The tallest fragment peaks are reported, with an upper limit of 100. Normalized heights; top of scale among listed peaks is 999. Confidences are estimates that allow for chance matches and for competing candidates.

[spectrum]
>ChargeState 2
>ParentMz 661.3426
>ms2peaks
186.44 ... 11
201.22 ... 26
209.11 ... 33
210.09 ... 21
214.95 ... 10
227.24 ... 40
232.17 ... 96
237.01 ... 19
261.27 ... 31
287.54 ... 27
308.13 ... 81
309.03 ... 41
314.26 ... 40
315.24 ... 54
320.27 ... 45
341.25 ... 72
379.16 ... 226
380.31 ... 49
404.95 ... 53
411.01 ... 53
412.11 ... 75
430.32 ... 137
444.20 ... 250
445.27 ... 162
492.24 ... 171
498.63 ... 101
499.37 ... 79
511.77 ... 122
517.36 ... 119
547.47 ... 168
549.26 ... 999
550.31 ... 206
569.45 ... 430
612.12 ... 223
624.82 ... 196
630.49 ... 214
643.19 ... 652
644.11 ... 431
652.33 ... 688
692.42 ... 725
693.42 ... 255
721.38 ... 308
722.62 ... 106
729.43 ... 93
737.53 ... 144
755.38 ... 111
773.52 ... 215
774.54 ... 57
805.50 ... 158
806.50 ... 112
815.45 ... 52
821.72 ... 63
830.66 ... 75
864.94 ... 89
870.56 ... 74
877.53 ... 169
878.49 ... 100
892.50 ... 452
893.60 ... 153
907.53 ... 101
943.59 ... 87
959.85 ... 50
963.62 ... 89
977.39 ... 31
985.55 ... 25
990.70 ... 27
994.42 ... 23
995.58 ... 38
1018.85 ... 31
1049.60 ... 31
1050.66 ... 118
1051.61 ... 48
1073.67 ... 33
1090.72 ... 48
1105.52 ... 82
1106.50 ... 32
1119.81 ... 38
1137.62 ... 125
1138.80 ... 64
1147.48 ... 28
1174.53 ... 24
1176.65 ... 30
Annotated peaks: y2 at 232.17; y3 at 379.16; y4 at 492.24; y5 at 549.26; y6 at 692.42; y7 at 805.50; y8 at 892.50; y9 at 963.62; y10 at 1050.66; y11 at 1137.62; y11^2 at 569.45; b5 at 430.32; b6 at 517.36; b7 at 630.49; b8 at 773.52; b10 at 943.59; b11 at 1090.72; b12 at 1147.48; b4-18 at 341.25; b6-18 at 499.37; b8-18 at 755.38; prec-18^2 at 652.33; y3 isotope at 380.31; y5 isotope at 550.31; y6 isotope at 693.42; b8 isotope at 774.54; y8 isotope at 893.60; y10 isotope at 1051.61; y11 isotope at 1138.80
Sequences that fit: {"AISSASIE(+14.02)GLM(+15.99)GR": "strong, 90%"}
Share of listed intensity explained: 56% | Backbone bonds with an ion: 11 of 12 | Organism: Homo sapiens | Measured neutral mass: 1320.671 Da | Stretches of unproven order: A1-I2

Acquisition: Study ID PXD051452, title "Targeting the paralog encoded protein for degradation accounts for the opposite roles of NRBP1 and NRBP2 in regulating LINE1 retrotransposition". Sample origin: Homo sapiens. The sample: strain: MCF-7; material: cells; extract: immunoprecipitate, in-gel trypsin digest. Protease: trypsin. Expect fragment mass errors of up to 0.5 m/z.